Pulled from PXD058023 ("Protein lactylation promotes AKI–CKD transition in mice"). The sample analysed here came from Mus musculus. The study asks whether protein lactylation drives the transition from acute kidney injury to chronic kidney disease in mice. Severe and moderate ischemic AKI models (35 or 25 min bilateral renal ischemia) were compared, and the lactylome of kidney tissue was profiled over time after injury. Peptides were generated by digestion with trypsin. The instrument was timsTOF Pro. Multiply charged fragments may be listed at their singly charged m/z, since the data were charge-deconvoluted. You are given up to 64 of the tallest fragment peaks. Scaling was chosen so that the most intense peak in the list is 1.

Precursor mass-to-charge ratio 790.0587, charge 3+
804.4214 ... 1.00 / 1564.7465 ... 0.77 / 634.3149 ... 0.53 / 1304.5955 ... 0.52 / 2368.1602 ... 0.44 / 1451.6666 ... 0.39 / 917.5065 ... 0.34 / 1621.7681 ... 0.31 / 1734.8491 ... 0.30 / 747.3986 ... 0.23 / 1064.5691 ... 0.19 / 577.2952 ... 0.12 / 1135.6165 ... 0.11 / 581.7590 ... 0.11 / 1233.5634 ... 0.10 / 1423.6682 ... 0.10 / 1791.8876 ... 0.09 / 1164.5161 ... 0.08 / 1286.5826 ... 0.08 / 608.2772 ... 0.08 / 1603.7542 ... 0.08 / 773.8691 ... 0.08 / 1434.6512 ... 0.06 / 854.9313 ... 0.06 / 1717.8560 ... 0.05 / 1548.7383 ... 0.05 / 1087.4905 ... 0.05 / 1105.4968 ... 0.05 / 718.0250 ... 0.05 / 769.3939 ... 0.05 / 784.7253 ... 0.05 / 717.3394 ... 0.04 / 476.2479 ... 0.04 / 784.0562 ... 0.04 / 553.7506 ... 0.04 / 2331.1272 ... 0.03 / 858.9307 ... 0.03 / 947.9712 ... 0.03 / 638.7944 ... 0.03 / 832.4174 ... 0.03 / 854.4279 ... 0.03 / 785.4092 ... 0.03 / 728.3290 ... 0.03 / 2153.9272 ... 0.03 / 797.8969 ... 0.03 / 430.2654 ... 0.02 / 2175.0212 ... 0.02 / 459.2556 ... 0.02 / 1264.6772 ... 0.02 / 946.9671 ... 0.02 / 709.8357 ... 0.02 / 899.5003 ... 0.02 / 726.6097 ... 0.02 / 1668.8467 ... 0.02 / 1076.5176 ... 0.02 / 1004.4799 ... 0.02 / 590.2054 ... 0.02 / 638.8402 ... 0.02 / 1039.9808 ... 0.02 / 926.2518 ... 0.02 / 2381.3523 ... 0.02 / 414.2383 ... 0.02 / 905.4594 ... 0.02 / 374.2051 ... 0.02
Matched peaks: {"y_8": 804.4214, "b_13": 1564.7465, "y_6": 634.3149, "b_11": 1304.5955, "parent": 2368.1602, "b_12": 1451.6666, "y_9": 917.5065, "b_14": 1621.7681, "b_15": 1734.8491, "y_7": 747.3986, "y_10": 1064.5691, "y_5": 577.2952, "y_11": 1135.6165, "b_9²⁺": 581.7590, "b_10": 1233.5634, "a_12": 1423.6682, "b_16": 1791.8876, "b_11-H2O": 1286.5826, "b_10-H2O²⁺": 608.2772, "b_14-H2O": 1603.7542, "b_13-H2O²⁺": 773.8691, "b_12-NH3": 1434.6512, "b_8-H2O": 1087.4905, "b_8": 1105.4968, "b_12-H2O²⁺": 717.3394, "y_4": 476.2479, "parent-H2O³⁺": 784.0562, "b_15-H2O²⁺": 858.9307, "y_9²⁺": 459.2556, "b_17²⁺": 946.9671, "y_9-H2O": 899.5003, "b_18²⁺": 1004.4799, "b_4": 590.2054, "K[hydroxyisobutyryl]GAA internal": 414.2383, "y_7²⁺": 374.2051}
Hits:
* EC[Carbamidomethyl]HYSITK[hydroxyisobutyryl]GAAFLGLGTDSVR	0.90
Mods: carbamidomethylation on C2 and hydroxyisobutyrylation on K8
Formula: C103H162N28O34S
Precursor mass error: +0.6 ppm
Backbone bonds with an ion: 12 of 20
Organism: Mus musculus
Residues the ladder does not order: E1-Y4, S5-K8, S19-R21